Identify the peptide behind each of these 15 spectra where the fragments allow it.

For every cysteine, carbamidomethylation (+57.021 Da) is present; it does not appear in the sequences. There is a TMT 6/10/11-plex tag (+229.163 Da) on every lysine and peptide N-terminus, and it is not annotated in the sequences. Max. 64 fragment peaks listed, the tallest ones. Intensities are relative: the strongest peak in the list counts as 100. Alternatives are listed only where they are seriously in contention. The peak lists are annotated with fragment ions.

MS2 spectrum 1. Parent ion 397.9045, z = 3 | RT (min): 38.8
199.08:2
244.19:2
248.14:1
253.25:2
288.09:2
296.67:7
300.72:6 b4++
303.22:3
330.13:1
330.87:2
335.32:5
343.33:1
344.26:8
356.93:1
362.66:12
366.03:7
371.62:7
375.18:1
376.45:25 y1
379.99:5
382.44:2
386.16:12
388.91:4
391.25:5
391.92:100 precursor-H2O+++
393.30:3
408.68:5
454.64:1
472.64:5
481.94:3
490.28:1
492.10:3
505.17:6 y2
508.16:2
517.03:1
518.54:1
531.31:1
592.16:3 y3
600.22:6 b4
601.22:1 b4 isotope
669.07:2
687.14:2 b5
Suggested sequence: GALESEK
Estimated confidence: 0.75
Not ruled out: another sequence or form, 0.25

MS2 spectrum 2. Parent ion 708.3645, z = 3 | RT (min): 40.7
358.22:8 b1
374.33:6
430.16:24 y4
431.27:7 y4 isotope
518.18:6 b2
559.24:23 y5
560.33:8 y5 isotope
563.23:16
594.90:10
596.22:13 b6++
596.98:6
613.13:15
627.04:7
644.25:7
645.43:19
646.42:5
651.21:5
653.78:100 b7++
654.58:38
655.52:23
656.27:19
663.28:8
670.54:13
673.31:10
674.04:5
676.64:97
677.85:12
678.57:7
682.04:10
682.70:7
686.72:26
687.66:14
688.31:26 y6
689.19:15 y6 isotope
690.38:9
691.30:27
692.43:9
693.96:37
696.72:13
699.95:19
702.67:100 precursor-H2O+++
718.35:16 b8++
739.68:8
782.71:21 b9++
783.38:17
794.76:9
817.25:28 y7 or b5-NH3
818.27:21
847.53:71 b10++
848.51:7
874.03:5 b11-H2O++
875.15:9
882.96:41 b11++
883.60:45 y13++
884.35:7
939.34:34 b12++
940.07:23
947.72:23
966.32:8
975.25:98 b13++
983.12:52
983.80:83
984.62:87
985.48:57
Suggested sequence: QCQTSKDEEEALAR
Estimated confidence: 0.99
Not ruled out: none in contention
Error: -0.6 ppm
Intensity explained: 43%
Protein: CWF19-like protein 1 (Cwf19l1, Q8CI33)
Residues: 509-522

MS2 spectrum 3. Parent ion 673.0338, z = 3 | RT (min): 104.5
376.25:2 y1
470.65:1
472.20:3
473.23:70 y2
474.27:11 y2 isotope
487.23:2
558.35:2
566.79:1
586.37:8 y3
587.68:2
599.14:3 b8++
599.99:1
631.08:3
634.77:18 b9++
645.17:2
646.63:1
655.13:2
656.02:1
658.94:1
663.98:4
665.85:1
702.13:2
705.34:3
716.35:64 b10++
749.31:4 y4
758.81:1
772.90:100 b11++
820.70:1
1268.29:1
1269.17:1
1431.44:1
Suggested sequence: QGLFFDMEAYLPK
Estimated confidence: 0.90
Not ruled out: none in contention
Error: -0.0 ppm
Intensity explained: 87%
Protein: Transmembrane protein 120A (Tmem120a, Q8C1E7)
Residues: 91-103

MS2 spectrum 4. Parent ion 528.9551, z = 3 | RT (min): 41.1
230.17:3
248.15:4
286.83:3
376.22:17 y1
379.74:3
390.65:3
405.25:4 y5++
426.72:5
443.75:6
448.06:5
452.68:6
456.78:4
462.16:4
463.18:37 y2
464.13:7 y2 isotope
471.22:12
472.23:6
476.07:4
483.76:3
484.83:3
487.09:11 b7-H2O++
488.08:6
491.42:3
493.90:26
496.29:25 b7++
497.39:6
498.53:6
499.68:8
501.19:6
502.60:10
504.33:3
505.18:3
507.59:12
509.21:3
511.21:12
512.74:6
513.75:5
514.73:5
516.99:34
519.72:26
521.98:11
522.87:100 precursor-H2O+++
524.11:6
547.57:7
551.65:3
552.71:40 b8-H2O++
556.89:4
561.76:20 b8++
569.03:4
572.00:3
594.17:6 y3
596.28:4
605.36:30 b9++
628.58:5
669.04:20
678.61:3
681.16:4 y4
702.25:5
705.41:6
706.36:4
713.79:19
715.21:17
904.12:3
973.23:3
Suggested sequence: LMQSSQSMSK
Estimated confidence: 0.98
Not ruled out: none in contention
Error: +1.1 ppm
Intensity explained: 44%
Protein: Attractin (Atrn, Q9WU60)
Residues: 840-849

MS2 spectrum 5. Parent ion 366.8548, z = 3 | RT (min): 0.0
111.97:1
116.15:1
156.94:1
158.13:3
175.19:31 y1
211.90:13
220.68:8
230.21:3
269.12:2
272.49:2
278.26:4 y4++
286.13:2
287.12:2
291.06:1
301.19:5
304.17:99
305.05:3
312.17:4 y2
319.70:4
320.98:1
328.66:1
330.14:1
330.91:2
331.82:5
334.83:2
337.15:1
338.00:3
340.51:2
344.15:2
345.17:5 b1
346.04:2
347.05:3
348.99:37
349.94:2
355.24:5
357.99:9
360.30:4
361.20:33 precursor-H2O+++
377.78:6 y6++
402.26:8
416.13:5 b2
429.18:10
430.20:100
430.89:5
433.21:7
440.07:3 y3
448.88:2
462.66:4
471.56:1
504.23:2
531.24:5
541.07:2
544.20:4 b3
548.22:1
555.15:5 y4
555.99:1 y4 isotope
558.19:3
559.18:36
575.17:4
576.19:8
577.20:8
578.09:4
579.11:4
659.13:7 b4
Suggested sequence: DAQDQHR
Estimated confidence: 0.99
Not ruled out: none in contention
Error: +0.8 ppm
Intensity explained: 19%
Protein: Protein transport protein Sec16A (Sec16a, E9QAT4)
Residues: 1065-1071

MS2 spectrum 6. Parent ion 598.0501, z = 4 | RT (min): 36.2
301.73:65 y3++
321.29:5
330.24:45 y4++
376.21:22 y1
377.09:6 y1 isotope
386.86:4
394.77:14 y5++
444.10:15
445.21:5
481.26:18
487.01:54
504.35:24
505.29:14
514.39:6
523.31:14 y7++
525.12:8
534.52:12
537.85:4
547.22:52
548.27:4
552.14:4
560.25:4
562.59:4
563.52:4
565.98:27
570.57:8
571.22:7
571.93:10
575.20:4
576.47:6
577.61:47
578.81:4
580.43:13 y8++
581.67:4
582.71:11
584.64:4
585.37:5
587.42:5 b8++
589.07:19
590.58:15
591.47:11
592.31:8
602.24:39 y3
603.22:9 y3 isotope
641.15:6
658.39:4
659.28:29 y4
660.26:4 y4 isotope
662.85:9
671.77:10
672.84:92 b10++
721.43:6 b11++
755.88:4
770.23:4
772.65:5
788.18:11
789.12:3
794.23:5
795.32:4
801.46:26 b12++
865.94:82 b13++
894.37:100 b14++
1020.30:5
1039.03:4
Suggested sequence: TCRPPQFGGNPCEGPEK
Estimated confidence: 0.99
Not ruled out: none in contention
Error: -0.3 ppm
Intensity explained: 53%
Protein: Adhesion G protein-coupled receptor B1 (Adgrb1, Q3UHD1)
Residues: 435-451

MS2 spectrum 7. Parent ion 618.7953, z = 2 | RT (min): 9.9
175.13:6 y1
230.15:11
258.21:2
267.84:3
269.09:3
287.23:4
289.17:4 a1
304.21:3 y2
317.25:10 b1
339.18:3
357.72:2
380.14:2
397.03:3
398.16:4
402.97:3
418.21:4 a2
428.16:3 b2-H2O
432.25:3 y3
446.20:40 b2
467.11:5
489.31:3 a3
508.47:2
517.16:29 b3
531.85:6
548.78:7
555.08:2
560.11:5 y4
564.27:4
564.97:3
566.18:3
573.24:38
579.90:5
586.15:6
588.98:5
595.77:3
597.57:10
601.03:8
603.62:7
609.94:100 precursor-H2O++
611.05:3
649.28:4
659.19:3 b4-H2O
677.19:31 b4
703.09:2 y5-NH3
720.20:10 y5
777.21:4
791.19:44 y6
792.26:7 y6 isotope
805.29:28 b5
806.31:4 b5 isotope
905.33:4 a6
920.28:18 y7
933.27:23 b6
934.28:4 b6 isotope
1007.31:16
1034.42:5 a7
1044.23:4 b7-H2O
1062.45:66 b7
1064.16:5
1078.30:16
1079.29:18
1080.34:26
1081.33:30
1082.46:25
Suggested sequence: SEACQQER
Estimated confidence: 0.99
Not ruled out: none in contention
Error: -0.6 ppm
Intensity explained: 61%
Protein: Disks large-associated protein 1 (Dlgap1, Q9D415)
Residues: 312-319

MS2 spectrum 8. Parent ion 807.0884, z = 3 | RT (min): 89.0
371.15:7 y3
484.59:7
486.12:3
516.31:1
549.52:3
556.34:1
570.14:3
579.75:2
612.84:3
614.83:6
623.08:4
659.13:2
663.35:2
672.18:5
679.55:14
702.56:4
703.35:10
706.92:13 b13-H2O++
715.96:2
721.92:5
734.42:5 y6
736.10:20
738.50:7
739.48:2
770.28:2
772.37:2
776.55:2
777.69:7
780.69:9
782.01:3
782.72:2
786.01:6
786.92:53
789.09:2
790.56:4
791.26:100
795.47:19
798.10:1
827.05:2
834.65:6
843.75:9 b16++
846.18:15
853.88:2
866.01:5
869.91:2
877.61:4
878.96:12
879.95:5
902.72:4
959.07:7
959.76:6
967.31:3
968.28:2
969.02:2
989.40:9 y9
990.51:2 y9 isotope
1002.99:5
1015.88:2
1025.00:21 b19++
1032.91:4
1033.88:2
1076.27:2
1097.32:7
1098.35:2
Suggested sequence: TCPAPASGASLTSPSASYIPVR
Estimated confidence: 0.90
Not ruled out: none in contention
Error: +0.7 ppm
Intensity explained: 14%
Protein: Muscular LMNA-interacting protein (Mlip, Q5FW52)
Residues: 325-346

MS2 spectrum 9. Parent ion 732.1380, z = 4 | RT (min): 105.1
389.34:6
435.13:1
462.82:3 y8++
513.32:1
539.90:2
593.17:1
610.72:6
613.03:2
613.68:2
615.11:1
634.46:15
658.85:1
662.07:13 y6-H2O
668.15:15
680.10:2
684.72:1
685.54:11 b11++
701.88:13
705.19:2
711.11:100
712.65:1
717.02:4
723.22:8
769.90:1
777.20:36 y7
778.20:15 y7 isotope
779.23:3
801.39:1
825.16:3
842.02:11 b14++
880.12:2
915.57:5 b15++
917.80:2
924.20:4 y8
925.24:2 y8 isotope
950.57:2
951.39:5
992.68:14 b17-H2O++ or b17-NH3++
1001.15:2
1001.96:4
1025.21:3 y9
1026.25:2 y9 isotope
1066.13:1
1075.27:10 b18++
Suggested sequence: ETVTQRPGATVPTDFATFPSSAFLR
Estimated confidence: 0.90
Not ruled out: none in contention
Error: -0.2 ppm
Intensity explained: 38%
Protein: Dynactin subunit 1 (Dctn1, O08788)
Residues: 1212-1236

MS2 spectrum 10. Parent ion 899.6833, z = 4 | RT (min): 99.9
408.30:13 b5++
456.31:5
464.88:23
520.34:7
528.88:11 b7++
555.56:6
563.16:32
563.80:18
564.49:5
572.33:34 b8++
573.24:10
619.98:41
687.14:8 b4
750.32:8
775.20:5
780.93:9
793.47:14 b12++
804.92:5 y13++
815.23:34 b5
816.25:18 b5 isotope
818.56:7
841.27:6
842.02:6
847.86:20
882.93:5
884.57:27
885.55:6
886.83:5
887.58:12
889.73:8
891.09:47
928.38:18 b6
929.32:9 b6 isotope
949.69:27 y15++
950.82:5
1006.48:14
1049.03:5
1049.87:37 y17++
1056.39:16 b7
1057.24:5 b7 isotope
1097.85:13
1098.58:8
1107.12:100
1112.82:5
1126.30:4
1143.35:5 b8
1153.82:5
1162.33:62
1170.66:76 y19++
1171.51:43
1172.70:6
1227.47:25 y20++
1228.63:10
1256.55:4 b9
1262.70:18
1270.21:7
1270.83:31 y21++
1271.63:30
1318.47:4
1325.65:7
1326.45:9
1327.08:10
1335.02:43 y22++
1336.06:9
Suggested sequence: ETLNQLQSLQNSLECAMETTEEQTRQER
Estimated confidence: 0.90
Not ruled out: none in contention
Error: -1.4 ppm
Intensity explained: 39%
Protein: N-terminal EF-hand calcium-binding protein 1 (Necab1, Q8BG18)
Residues: 138-165

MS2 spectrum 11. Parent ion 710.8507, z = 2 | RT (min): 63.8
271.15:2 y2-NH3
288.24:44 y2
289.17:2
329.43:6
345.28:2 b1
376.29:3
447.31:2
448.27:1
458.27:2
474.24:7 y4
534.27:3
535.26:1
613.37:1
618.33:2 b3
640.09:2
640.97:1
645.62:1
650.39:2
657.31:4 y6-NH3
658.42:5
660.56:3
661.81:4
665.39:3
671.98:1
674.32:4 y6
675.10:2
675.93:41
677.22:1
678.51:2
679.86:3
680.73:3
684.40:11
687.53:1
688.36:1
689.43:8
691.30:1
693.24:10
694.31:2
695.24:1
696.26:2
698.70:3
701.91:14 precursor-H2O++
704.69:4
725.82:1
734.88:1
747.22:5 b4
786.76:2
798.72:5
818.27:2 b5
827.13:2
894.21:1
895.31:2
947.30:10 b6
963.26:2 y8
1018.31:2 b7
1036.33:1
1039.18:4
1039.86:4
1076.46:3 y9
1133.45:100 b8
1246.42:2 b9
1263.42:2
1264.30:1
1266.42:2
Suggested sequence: DICEAEADIR
Estimated confidence: 0.99
Not ruled out: none in contention
Error: +0.1 ppm
Intensity explained: 55%
Protein: Armadillo repeat containing, X-linked 4 (Armcx4, E9PWM3)
Residues: 347-356

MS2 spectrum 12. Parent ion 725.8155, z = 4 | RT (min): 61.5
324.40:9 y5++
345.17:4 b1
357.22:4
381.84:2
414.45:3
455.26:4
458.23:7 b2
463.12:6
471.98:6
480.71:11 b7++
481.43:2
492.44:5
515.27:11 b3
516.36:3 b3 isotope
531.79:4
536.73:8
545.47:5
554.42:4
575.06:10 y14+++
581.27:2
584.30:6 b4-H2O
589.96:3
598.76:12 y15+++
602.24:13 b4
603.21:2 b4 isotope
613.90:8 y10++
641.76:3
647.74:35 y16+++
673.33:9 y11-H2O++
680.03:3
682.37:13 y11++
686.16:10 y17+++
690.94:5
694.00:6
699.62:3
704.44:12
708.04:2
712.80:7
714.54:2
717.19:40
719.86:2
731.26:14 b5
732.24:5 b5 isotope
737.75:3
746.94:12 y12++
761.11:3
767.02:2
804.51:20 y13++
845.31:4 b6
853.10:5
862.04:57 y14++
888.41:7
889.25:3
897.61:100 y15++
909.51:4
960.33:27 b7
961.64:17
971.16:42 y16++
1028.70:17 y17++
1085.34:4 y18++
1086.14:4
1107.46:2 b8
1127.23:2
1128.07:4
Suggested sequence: DIGSENDFADDEHSTFEDNDSRR
Estimated confidence: 0.99
Not ruled out: none in contention
Error: -0.1 ppm
Intensity explained: 70%
Protein: Sodium channel protein type 2 subunit alpha (Scn2a, B1AWN6)
Residues: 586-608

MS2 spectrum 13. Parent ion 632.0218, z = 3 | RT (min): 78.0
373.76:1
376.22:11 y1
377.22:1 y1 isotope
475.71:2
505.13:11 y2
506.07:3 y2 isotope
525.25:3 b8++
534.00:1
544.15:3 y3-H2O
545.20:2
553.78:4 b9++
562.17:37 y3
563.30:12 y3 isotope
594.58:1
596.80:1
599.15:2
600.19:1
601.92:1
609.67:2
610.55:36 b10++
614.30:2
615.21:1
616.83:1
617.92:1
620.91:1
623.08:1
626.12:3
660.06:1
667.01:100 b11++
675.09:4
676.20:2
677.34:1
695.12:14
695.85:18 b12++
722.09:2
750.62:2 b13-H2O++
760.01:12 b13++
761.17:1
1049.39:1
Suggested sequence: TSAGPCFVGLLGEK
Estimated confidence: 0.90
Not ruled out: none in contention
Error: +0.0 ppm
Intensity explained: 83%
Protein: NACHT and WD repeat domain-containing protein 2 (Nwd2, Q6P5U7)
Residues: 112-125

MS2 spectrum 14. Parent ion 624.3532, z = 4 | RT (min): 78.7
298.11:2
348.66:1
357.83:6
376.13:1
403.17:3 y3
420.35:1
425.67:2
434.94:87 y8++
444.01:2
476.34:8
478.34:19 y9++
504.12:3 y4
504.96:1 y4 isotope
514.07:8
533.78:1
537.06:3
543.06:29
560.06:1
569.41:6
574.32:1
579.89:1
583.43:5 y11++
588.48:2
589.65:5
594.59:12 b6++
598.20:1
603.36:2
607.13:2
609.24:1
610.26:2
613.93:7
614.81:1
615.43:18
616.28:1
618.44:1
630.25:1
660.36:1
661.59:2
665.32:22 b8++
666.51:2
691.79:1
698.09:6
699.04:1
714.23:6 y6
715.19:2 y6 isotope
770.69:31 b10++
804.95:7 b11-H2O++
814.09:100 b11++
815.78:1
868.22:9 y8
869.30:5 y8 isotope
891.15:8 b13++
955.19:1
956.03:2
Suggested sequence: KDEWGLAAPISPGPLTPMR
Estimated confidence: 0.90
Not ruled out: none in contention
Error: +0.7 ppm
Intensity explained: 70%
Protein: Microtubule-associated protein 2 (Map2, P20357)
Residues: 273-291

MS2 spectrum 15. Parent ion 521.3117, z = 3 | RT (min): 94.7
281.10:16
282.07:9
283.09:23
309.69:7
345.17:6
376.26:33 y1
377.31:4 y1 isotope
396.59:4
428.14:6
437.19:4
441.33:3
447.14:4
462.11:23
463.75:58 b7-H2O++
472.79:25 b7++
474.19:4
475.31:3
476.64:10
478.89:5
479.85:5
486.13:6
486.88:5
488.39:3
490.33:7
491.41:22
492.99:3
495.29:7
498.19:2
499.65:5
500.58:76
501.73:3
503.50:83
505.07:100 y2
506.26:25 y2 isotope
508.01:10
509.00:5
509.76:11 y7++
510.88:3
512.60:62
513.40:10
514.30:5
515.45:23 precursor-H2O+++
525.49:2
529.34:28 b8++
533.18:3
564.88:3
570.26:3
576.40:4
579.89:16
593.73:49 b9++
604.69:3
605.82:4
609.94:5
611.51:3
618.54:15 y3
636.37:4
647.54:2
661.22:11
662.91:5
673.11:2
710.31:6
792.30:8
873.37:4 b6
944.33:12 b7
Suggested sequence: LNSELSALEK
Estimated confidence: 0.99
Not ruled out: none in contention
Error: +0.3 ppm
Intensity explained: 42%
Protein: RB1-inducible coiled-coil protein 1 (Rb1cc1, Q9ESK9)
Residues: 1179-1188

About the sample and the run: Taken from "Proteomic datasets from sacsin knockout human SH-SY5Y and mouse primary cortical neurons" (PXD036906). The biological source of the sample is Mus musculus. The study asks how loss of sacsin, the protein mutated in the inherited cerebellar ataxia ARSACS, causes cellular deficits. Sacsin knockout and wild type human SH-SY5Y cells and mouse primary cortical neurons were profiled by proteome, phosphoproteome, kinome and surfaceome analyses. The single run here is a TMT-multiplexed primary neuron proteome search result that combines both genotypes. Digested with trypsin. Fragmentation was done with CID. MS2 resolution: low (0.5 m/z tolerance).